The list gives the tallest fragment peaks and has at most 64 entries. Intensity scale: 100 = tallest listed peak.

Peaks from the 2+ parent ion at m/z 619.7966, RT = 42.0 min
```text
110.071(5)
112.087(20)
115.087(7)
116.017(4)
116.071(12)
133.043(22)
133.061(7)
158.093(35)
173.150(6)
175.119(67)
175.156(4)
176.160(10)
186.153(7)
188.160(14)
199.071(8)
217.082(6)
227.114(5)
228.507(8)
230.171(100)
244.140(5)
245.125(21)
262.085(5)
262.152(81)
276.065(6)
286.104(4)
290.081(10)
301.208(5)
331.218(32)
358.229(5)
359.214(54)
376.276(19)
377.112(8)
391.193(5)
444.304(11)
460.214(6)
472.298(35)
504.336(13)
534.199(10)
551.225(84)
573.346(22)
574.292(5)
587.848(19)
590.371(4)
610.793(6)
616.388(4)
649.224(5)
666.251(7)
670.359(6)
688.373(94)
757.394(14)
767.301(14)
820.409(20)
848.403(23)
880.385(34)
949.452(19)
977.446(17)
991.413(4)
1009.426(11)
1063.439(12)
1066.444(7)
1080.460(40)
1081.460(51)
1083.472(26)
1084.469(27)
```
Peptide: [TMT6plex]-EITDC[Carbamidomethyl]ESR
Confidence: confident
Mass error: -2.0 ppm; Backbone bonds with an ion: 7 of 7; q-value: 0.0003; Observed mass: 1237.579 Da; Order taken from the database: none
What each peak is:
| m/z | ion |
|---|---|
| 112.087 | imm. R-NH3 |
| 133.043 | imm. C(cam) |
| 158.093 | y1-NH3 |
| 175.119 | y1 |
| 199.071 | int. TD-H2O |
| 217.082 | int. TD |
| 230.171 | whole tag |
| 244.140 | y2-H2O |
| 245.125 | y2-NH3 |
| 262.085 | int. C[Carbamidomethyl]E-CO |
| 262.152 | y2 |
| 276.065 | int. DC[Carbamidomethyl] |
| 290.081 | int. C[Carbamidomethyl]E |
| 331.218 | a1 |
| 359.214 | b1 |
| 377.112 | int. TDC[Carbamidomethyl] |
| 391.193 | y3 |
| 444.304 | a2 |
| 472.298 | b2 |
| 534.199 | y4-NH3 |
| 551.225 | y4 |
| 573.346 | b3 |
| 610.793 | parent-H2O++ |
| 649.224 | y5-NH3 |
| 666.251 | y5 |
| 670.359 | b4-H2O |
| 688.373 | b4 |
| 767.301 | y6 |
| 820.409 | a5 |
| 848.403 | b5 |
| 880.385 | y7 |
| 949.452 | a6 |
| 977.446 | b6 |

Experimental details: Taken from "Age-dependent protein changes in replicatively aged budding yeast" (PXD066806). Material from Saccharomyces cerevisiae was analysed. Sample conditions: strain: BY4743 (diploid); material: isolated nuclei. The protease used was trypsin. Instrument = Q Exactive.